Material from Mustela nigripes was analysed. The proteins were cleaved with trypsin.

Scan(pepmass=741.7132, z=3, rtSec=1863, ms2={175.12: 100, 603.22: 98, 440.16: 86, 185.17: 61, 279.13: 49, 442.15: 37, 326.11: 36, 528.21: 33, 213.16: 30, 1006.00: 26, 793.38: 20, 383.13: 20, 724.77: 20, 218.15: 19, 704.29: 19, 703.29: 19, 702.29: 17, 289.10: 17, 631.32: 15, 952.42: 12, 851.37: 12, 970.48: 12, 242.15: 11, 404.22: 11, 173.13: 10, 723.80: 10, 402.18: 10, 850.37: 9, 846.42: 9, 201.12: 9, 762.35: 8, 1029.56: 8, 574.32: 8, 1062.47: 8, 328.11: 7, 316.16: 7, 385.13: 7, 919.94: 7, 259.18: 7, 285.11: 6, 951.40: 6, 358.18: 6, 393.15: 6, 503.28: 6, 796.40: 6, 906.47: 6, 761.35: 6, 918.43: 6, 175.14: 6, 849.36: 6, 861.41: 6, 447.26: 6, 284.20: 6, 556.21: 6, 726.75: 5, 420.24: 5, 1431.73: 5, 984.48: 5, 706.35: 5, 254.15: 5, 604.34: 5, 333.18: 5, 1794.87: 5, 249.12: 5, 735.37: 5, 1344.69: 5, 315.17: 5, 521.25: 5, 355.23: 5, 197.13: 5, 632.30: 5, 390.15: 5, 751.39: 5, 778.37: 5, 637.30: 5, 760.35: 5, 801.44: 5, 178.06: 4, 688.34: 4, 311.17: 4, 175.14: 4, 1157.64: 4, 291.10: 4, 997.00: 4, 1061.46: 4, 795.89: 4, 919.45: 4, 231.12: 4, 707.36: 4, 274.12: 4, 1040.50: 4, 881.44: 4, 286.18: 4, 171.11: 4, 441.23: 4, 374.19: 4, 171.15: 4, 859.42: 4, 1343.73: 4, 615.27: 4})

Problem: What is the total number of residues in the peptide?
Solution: 21 amino acid residues.

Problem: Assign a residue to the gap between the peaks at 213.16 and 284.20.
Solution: Spacing 71.04 -> alanine (A), residue mass 71.04.

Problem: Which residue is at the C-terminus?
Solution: K (lysine).

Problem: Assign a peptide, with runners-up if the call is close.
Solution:
  VIATFTC(cam)SGEKEVNLAVADAK: 0.99

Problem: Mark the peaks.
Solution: 185.17: a2, 201.12: y2-NH3, 213.16: b2, 218.15: y2, 242.15: int(AVA), 284.20: b3, 286.18: int(IAT), 315.17: y3-H2O, 333.18: y3, 355.23: int(LAVA), 404.22: y4, 503.28: y5, 574.32: y6, 707.36: y14-NH3 2+, 760.35: b14-NH3 2+, 793.38: b7, 795.89: y15 2+, 801.44: y8, 846.42: y16 2+, 919.45: b9-H2O, 919.94: y17 2+, 970.48: y18 2+, 997.00: y19-H2O 2+, 1006.00: y19 2+, 1029.56: y10, 1157.64: y11, 1343.73: y13

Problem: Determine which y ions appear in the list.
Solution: y2, y3, y4, y5, y6, y8, y10, y11, y13, y15, y16, y17, y18 and y19.

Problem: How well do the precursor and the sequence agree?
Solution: The error is -3.4 ppm, given a calculated m/z of 741.7157.

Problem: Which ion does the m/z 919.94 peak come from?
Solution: The signal at m/z 919.94 corresponds to y17 2+, namely the last 17 residues (FTCSGEKEVNLAVADAK), charge 2+.